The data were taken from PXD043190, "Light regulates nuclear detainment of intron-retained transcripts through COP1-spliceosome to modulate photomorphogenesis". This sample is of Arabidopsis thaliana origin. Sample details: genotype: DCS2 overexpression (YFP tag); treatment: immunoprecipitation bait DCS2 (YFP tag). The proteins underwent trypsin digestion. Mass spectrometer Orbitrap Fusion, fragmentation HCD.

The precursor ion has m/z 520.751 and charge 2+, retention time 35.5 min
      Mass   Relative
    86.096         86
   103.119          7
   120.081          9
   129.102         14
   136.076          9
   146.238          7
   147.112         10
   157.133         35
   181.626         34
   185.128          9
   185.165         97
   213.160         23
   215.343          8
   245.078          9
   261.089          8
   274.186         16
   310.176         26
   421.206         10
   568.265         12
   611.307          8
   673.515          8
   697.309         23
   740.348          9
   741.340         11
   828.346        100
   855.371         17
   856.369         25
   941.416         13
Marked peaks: y(6) at 828.346; a(2) at 185.165; Imm-L/I at 86.096; y(2) at 310.176; b(2) at 213.160; y(5) at 697.309; y(1)-H2O at 129.102; y(7) at 941.416; y(4) at 568.265; y(3)-H2O at 421.206; y(1) at 147.112; Imm-Y at 136.076; internal ME at 261.089
Top hit: VIMEEEYK (prob. 99%)
PTMs: none
Elemental formula: C46H73N9O16S
Explained intensity: 67%
Bond coverage: 6 of 7
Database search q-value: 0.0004
Measured neutral mass: 1039.487 Da
Order not fixed by the main ion series: none